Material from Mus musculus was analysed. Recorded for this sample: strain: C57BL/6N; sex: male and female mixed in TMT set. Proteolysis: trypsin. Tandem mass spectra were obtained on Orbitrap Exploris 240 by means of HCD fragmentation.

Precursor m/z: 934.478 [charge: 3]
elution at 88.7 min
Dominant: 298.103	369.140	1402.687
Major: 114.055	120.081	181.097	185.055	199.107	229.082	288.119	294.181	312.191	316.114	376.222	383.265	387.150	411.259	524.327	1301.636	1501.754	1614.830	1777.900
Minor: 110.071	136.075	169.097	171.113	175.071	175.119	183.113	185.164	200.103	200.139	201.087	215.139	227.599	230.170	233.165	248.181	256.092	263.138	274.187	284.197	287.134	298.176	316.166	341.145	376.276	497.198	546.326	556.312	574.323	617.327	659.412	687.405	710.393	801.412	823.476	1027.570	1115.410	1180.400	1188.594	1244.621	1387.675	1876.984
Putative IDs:
1) (ac)-ADSAQVPTLVYLVTGGC(cam)GFLGEHIVR (firm)
Modifications: acetylation on the N-terminus and carbamidomethylation on C17 | Cleavages seen: 17 of 25 | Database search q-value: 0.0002 | Protein's organism: Mus musculus | Residues whose order the peaks leave open: Q5-L9, Y11-L12, G18-F19, G21-E22, H23-I24
Fragment annotation: 110.071 (Imm-H), 114.055 (b1+), 120.081 (Imm-F), 136.075 (Imm-Y), 171.113 (LG internal), 175.119 (y1+), 181.097 (PT-H2O internal), 199.107 (PT internal), 200.103 (AQ internal), 201.087 (a2+), 215.139 (TL internal), 229.082 (b2+), 263.138 (VY internal), 274.187 (y2+), 287.134 (SAQ internal), 288.119 (a3+), 294.181 (PTL-H2O internal), 298.103 (b3-H2O+), 298.176 (VPT internal), 312.191 (PTL internal), 316.114 (b3+), 369.140 (b4-H2O+), 376.222 (LVY internal), 387.150 (b4+), 411.259 (VPTL internal), 497.198 (b5-H2O+), 524.327 (y4+), 574.323 (PTLVY internal), 687.405 (PTLVYL internal), 710.393 (y6+), 823.476 (y7+), 1027.570 (y9+), 1244.621 (y11+), 1301.636 (y12+), 1402.687 (y13+), 1501.754 (y14+), 1614.830 (b16+), 1777.900 (y16+), 1876.984 (y17+)